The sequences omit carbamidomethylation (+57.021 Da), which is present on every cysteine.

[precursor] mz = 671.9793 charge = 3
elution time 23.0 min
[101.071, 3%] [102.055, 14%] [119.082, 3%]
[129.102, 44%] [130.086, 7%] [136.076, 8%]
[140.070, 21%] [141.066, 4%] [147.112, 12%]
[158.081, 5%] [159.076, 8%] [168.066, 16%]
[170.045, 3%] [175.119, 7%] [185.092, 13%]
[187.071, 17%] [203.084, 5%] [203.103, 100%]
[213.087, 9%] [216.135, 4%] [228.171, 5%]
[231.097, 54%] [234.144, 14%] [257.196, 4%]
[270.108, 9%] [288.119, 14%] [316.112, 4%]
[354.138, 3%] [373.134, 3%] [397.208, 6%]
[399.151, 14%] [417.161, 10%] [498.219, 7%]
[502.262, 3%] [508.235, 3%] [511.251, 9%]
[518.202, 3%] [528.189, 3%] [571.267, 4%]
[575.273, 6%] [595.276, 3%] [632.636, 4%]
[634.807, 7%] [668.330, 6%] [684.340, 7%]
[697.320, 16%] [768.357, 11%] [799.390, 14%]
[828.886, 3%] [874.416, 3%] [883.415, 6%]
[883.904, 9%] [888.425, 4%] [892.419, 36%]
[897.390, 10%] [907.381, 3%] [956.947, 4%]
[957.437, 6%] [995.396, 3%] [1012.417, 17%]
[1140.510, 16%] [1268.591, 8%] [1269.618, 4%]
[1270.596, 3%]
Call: TEGETEVKKDEAGENYSK [confident, 99%]
Elemental formula: C83H132N22O36
Calculated monoisotopic mass: 2012.9175 Da
Precursor mass error: -0.7 ppm
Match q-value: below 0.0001
Source protein: Spermatid perinuclear RNA-binding protein (STRBP, Q96SI9)
Location: 58-75
Protein's organism: Homo sapiens
Stretches of unproven order: G13-E14
Assignments: {"102.055": "imm E", "129.102": "y1-H2O", "130.086": "y1-NH3", "136.076": "imm Y", "147.112": "y1", "159.076": "EG-CO internal", "187.071": "EG internal", "203.103": "a2", "213.087": "b2-H2O", "216.135": "y2-H2O", "228.171": "VK internal", "231.097": "b2", "234.144": "y2", "257.196": "KK internal", "270.108": "b3-H2O", "288.119": "b3", "316.112": "EGE internal", "373.134": "DEAG internal", "397.208": "y3", "399.151": "b4-H2O", "417.161": "b4", "511.251": "y4", "518.202": "b5", "634.807": "y11²⁺", "684.340": "y12²⁺", "697.320": "y6", "768.357": "y7", "799.390": "y14²⁺", "874.416": "b8", "883.415": "y16-H2O²⁺", "883.904": "y16-NH3²⁺", "892.419": "y16²⁺", "897.390": "y8", "956.947": "y17²⁺", "995.396": "y9-NH3", "1012.417": "y9", "1140.510": "y10", "1268.591": "y11"}

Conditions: The material is from Homo sapiens. Experimental condition: strain: VCaP; material: prostate cancer cell line. For digestion, trypsin was used. Fragmentation by HCD; spectra measured on Q Exactive Plus.